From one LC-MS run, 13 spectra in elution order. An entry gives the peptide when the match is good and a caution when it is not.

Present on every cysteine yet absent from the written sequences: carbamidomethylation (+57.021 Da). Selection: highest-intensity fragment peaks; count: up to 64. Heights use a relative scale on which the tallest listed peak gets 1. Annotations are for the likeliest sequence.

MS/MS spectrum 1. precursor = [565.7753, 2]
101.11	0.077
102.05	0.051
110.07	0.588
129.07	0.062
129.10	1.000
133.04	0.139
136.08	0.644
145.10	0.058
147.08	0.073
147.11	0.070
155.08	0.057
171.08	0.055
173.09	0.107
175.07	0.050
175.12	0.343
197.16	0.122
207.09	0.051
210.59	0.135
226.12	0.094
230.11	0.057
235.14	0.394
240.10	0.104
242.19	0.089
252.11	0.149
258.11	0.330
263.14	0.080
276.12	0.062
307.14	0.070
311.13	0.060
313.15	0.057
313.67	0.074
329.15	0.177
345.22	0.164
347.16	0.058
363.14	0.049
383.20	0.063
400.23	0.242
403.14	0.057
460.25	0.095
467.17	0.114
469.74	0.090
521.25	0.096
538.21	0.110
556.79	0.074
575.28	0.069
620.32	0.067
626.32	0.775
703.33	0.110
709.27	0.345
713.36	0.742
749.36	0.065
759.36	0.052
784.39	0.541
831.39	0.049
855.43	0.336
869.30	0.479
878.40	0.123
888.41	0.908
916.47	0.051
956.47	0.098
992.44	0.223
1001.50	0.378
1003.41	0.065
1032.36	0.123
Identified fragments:
626.32: y5
713.36: y6
784.39: y7
175.12: y1
855.43: y8
258.11: b3-H2O
400.23: y3
329.15: b4-H2O
956.47: y9
469.74: y9-H2O^2
313.67: y5^2
147.08: a2
383.20: y3-NH3
276.12: b3
347.16: b4
230.11: internal AAS
102.05: imm E
175.07: b2
Leading candidate: SSTAASPEPQR
How sure: 99%
Also possible: none close
Chemical formula: C45H75N15O19; Monoisotopic mass: 1129.5364 Da; Precursor mass error: -0.3 ppm

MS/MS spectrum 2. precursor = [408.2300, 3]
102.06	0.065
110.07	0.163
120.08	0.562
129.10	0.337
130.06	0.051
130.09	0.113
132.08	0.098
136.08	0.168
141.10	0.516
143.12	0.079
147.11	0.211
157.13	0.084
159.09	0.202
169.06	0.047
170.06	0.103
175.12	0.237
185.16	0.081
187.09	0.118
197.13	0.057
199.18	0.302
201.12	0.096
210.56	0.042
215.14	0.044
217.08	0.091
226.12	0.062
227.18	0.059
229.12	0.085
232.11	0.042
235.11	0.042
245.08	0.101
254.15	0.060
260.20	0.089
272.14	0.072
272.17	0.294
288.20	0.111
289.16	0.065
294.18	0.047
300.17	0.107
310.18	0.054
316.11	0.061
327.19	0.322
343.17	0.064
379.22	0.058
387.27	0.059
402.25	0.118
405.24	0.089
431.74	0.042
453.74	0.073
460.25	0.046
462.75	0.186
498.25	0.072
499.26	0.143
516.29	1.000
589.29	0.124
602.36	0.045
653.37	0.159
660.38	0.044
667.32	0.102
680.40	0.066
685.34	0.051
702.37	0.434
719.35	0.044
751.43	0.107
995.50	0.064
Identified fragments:
129.10: y1-H2O
199.18: a2
147.11: y1
136.08: imm Y
130.09: y1-NH3
751.43: y6
260.20: y2
498.25: y8^2
680.40: y5
102.06: imm E
995.50: y8
227.18: b2
431.74: y7-H2O^2
Leading candidate: LIDEAYKELK isolated at M+1
How sure: 80%
Also possible: none close

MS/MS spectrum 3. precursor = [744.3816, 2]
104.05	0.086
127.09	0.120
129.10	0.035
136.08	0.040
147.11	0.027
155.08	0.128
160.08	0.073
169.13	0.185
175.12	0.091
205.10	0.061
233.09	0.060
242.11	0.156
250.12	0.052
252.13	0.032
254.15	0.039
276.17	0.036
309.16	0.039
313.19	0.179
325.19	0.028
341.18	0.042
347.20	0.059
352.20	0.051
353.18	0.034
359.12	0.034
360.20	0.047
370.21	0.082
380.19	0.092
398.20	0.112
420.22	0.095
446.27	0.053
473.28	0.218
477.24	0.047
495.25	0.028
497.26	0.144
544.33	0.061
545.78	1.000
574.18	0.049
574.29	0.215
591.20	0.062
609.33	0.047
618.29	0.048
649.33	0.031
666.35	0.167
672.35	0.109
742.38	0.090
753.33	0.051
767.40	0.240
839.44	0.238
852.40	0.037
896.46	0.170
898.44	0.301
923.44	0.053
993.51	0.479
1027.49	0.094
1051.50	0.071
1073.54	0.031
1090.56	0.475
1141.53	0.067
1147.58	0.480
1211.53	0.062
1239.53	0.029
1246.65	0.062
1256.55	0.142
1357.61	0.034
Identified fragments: no assignments
Leading candidate: not identified

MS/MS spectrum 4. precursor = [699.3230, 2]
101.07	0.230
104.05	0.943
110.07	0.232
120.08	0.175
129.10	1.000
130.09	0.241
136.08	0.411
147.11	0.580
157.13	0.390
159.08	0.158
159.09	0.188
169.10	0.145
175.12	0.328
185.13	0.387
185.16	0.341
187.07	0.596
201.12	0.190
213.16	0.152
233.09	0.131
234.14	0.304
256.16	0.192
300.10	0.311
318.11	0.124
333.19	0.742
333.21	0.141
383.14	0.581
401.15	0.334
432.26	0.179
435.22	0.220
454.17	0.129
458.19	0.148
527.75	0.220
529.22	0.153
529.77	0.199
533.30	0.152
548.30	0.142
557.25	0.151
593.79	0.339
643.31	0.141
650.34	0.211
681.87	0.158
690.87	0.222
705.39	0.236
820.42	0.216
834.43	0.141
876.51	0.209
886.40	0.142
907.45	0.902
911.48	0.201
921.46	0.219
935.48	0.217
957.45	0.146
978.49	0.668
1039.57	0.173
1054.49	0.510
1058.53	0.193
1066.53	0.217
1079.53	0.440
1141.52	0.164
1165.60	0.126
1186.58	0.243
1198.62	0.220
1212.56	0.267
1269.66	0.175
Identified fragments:
129.10: y1-H2O
104.05: imm M
907.45: y8
333.19: y2
978.49: y9
187.07: b2
147.11: y1
1079.53: y10
401.15: b4-H2O
300.10: b3-H2O
130.09: y1-NH3
705.39: y6
820.42: y7
159.09: imm W
432.26: y3
159.08: a2
533.30: y4
318.11: b3
Leading candidate: EGMTASDTATVWK isolated at M+1
How sure: 99%
Also possible: none close
Chemical formula: C59H93N15O22S; Monoisotopic mass: 1395.6340 Da

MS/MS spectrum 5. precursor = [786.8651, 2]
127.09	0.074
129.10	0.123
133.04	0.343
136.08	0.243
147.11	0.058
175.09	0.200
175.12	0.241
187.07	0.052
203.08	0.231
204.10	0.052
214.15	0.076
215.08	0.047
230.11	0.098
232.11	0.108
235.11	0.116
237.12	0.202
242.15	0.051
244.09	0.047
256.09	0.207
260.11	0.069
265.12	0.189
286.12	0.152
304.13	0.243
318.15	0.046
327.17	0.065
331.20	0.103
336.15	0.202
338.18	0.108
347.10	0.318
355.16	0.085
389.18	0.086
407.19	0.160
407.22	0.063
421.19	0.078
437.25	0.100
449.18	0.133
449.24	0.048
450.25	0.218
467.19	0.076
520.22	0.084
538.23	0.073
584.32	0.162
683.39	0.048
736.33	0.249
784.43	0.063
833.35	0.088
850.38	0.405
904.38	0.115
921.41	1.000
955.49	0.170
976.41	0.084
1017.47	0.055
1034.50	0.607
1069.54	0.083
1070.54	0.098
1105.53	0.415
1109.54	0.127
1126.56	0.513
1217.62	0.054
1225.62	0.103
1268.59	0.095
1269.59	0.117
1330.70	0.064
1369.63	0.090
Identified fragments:
1126.56: y10
133.04: imm C(cam)
347.10: b3
136.08: imm Y
175.12: y1
584.32: y4
1109.54: y10-NH3
338.18: y2
1225.62: y11
437.25: y3
1070.54: y9 isotope
1069.54: y9
784.43: y6
187.07: b2
683.39: y5
Leading candidate: ADCVGNGNTVFVYR isolated at M+1
How sure: 99%
Also possible: none close
Chemical formula: C67H102N20O22S; Monoisotopic mass: 1570.7198 Da

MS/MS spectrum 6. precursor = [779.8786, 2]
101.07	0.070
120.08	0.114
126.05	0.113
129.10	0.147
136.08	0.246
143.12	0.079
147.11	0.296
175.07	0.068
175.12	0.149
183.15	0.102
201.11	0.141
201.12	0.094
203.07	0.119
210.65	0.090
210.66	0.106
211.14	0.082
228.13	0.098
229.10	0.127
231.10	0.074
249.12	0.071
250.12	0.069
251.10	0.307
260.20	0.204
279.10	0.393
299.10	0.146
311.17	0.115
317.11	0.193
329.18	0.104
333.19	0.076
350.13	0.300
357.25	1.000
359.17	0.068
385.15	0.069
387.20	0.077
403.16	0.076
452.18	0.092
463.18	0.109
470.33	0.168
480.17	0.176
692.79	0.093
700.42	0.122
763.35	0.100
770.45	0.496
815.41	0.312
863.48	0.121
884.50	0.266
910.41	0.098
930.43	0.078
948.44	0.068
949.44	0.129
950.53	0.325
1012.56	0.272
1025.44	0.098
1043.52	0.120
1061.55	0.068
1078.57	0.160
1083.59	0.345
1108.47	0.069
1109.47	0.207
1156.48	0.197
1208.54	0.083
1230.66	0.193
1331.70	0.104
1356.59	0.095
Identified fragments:
357.25: y3
950.53: y8
147.11: y1
136.08: imm Y
260.20: y2
317.11: b3
480.17: b4
470.33: y4
1078.57: y9
129.10: y1-H2O
299.10: b3-H2O
700.42: y6
863.48: y7
203.07: b2
452.18: a4
101.07: imm Q
1061.55: y9-NH3
175.07: a2
Leading candidate: DSNYQSYTEIPLK isolated at M+1
How sure: 99%
Also possible: none close
Chemical formula: C69H104N16O25; Monoisotopic mass: 1556.7359 Da

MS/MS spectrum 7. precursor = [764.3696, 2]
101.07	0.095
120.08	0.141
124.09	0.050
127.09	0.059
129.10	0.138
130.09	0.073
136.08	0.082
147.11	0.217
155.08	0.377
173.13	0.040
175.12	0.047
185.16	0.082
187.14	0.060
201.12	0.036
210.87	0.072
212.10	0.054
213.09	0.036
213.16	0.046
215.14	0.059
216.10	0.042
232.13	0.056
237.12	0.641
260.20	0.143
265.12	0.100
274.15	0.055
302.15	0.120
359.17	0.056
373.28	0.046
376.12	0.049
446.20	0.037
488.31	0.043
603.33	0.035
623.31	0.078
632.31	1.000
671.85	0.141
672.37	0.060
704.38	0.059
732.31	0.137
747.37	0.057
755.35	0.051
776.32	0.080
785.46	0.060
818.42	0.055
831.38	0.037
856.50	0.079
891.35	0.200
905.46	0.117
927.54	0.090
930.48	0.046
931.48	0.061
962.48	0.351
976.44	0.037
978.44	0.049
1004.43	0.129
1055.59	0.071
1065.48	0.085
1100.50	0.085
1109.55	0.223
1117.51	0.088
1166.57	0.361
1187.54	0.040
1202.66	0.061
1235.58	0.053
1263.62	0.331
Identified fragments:
120.08: imm F
732.31: y6
101.07: a1
1065.48: y9
136.08: imm Y
1235.58: y11
978.44: y8
175.12: y1
831.38: y7
Leading candidate: QYGLSFVPDEESR isolated at M+1
How sure: 50%
Also possible: QMWAYVCTDLLK - 10%

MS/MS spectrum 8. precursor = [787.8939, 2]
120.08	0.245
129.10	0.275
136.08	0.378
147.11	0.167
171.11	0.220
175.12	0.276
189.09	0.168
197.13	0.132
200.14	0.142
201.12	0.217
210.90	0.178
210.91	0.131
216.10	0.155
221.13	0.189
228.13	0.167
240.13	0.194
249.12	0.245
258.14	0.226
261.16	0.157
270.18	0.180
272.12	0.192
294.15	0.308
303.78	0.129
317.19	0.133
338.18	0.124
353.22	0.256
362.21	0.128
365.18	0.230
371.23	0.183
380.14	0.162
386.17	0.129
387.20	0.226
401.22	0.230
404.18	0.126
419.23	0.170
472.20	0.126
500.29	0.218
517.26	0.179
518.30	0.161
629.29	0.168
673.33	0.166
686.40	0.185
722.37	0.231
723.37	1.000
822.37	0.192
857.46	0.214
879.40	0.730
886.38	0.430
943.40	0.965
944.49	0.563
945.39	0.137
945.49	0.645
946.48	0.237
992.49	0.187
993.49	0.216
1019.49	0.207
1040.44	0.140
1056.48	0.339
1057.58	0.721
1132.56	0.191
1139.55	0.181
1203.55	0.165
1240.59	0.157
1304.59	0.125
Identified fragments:
943.40: y8
879.40: y8-CH4SO
945.49: b9
886.38: y7
136.08: imm Y
1056.48: y9
294.15: y2
129.10: y1-H2O
353.22: b4-H2O
120.08: imm F
365.18: y3
258.14: internal GVT
171.11: b2
500.29: b5-H2O
993.49: y9-CH4SO isotope
240.13: internal GVT-H2O
822.37: y7-CH4SO
992.49: y9-CH4SO
371.23: b4
1139.55: y10-CH4SO
270.18: b3
419.23: internal TFIG
629.29: y5
147.11: y1
1203.55: y10
518.30: b5
362.21: internal TFI
472.20: y8^2
1304.59: y11
Leading candidate: IGVTFIGPCTYAM(ox)K isolated at M+1
How sure: 99%
Also possible: none close
Chemical formula: C71H112N16O20S2; Monoisotopic mass: 1572.7680 Da

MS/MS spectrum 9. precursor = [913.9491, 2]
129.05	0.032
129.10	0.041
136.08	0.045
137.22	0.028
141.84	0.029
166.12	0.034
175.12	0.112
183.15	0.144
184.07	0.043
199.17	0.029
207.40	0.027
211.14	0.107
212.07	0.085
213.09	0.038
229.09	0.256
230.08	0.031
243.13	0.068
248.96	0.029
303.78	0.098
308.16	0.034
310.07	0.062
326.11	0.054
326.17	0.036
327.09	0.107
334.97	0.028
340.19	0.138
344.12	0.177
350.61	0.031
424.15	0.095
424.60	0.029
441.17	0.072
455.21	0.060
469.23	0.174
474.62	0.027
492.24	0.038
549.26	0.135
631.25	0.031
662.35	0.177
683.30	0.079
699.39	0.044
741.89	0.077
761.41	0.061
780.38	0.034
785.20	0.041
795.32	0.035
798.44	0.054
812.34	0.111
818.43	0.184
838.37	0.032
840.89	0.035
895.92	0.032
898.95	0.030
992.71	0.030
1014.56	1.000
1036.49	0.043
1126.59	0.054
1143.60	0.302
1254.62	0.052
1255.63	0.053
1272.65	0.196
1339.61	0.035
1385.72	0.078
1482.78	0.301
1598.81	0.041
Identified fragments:
1014.56: y10
1143.60: y11
1482.78: y14
229.09: b2
1272.65: y12
818.43: y8
662.35: y6
344.12: b3
469.23: internal PLEE
183.15: internal PL-CO
340.19: internal PLE
549.26: y5
175.12: y1
812.34: b7
327.09: b3-NH3
211.14: internal PL
424.15: b4-NH3
212.07: b2-NH3
683.30: b6
1385.72: y13
741.89: y14^2
441.17: b4
243.13: internal LE
761.41: y7
455.21: internal DPLE
326.11: b3-H2O
1255.63: y12-H2O isotope
1254.62: y12-H2O
492.24: y4
213.09: internal DP
326.17: internal DPL
795.32: b7-NH3
230.08: internal ND
Leading candidate: NNDPLEEPVGVLGTTDR isolated at M+1
How sure: 99%
Also possible: none close
Chemical formula: C76H124N22O30; Monoisotopic mass: 1824.8854 Da

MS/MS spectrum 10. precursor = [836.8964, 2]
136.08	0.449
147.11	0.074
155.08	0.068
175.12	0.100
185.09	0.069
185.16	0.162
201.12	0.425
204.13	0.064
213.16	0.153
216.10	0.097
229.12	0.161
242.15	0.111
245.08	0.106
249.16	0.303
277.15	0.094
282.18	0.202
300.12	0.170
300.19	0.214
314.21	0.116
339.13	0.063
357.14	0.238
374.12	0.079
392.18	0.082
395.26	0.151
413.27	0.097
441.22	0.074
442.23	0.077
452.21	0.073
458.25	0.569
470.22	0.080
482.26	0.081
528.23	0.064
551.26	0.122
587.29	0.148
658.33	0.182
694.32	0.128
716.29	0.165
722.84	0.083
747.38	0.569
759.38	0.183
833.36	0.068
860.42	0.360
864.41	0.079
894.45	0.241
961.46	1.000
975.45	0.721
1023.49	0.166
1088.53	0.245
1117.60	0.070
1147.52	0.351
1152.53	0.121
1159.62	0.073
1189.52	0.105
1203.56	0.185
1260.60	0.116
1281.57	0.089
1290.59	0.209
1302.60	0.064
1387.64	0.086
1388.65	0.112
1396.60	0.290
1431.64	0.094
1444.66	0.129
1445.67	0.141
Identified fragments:
975.45: y8
458.25: y3
201.12: a2
860.42: y7
1088.53: y9
357.14: internal GPSD
1290.59: y11
1203.56: y10
759.38: y6
658.33: y5
300.12: internal PSD
229.12: b2
587.29: y4
1444.66: y13
694.32: y12^2
1388.65: y12 isotope
175.12: y1
1387.64: y12
722.84: y13^2
470.22: b5
442.23: a5
441.22: y3-NH3
452.21: b5-H2O
528.23: internal PSDID
Leading candidate: DLGPSDIDTTAEPWR
How sure: 75%
Also possible: none close

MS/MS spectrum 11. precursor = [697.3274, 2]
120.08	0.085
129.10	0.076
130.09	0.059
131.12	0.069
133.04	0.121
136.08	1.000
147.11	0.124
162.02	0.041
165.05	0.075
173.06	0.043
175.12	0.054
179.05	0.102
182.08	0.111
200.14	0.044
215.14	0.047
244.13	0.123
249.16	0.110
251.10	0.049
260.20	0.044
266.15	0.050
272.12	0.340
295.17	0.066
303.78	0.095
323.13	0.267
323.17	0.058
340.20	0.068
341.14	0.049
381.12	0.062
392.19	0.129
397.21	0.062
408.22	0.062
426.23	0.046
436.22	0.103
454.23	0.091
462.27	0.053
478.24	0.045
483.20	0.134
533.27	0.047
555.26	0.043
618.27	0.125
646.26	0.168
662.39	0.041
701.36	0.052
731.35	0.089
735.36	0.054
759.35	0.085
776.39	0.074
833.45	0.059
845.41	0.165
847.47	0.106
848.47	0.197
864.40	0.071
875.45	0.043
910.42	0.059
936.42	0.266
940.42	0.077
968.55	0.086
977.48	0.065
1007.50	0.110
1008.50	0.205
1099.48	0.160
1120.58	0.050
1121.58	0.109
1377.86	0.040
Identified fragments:
136.08: imm Y
323.13: b3-H2O
936.42: b9
646.26: internal PPAGCY
1099.48: b10
483.20: internal PPAGC
133.04: imm C(cam)
182.08: y1
436.22: b4-H2O
454.23: b4
940.42: y8
776.39: b8
295.17: y2
381.12: internal GCY
323.17: internal PPAG
701.36: b7-H2O
266.15: internal PPA
341.14: b3
533.27: b5-H2O
426.23: a4
Leading candidate: EPNLPPAGCYIY
How sure: 99%
Also possible: none close
Chemical formula: C64H92N14O19S; Monoisotopic mass: 1392.6384 Da; Precursor mass error: +1.3 ppm

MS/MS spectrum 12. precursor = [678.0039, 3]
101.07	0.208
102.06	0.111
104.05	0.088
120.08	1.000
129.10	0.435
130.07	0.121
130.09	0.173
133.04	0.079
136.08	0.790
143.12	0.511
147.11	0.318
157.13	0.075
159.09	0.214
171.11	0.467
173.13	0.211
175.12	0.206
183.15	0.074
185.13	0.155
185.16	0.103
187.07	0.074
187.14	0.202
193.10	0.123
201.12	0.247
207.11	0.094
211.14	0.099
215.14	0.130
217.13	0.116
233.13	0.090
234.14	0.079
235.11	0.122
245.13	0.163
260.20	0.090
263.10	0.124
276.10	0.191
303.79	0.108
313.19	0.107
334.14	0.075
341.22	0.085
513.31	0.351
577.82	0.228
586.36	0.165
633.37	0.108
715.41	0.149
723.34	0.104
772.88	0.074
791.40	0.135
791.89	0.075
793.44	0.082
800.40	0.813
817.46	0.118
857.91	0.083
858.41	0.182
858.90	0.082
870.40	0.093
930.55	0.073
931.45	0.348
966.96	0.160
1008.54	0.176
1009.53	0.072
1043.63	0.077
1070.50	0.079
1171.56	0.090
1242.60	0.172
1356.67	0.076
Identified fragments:
120.08: imm F
800.40: y15^2
143.12: a2
171.11: b2
129.10: y1-H2O
931.45: y17^2
147.11: y1
101.07: imm Q
130.09: y1-NH3
1242.60: y12
966.96: y18^2
791.40: y15-H2O^2
1171.56: y11
260.20: y2
857.91: y16^2
1070.50: y10
334.14: internal AFD
791.89: y15-NH3^2
Leading candidate: VAFDPFLATGQESTTQGLK + a sodium ion in place of a proton (+21.982 Da) (site open)
How sure: 90%
Also possible: none close

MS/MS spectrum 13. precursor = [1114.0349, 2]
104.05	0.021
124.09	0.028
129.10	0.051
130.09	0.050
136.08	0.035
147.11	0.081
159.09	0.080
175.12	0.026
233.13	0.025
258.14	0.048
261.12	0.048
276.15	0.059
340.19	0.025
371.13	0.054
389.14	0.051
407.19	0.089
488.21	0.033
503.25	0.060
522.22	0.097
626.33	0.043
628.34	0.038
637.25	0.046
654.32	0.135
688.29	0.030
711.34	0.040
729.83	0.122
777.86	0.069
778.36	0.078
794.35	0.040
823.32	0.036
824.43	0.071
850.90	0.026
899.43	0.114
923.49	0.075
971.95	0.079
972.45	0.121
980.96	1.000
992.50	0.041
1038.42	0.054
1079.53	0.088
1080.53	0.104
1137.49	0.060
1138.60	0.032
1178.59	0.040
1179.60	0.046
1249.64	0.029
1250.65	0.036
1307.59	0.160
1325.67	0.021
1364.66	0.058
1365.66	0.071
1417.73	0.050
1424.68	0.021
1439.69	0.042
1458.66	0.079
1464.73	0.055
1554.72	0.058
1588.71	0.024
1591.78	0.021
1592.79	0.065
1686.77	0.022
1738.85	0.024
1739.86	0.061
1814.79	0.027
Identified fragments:
1080.53: y11 isotope
1079.53: y11
159.09: imm W
1365.66: y14 isotope
1592.79: y17 isotope
1739.86: y18 isotope
1364.66: y14
371.13: b3-H2O
389.14: b3
1179.60: y12 isotope
992.50: y10
1178.59: y12
488.21: b4
1249.64: y13
175.12: y1
1738.85: y18
1591.78: y17
Leading candidate: DSWVFGAVDAVSGTASTSEIAR isolated at M+1
How sure: 90%
Also possible: none close
Chemical formula: C96H148N26O35; Monoisotopic mass: 2225.0600 Da

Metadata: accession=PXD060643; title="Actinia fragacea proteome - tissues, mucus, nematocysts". Sampled organism(s): Actinia fragacea. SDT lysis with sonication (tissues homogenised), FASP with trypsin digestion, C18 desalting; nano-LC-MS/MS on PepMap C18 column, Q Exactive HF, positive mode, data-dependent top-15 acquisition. Digestion of the proteins employed trypsin. Tandem mass spectra were obtained on Q Exactive HF.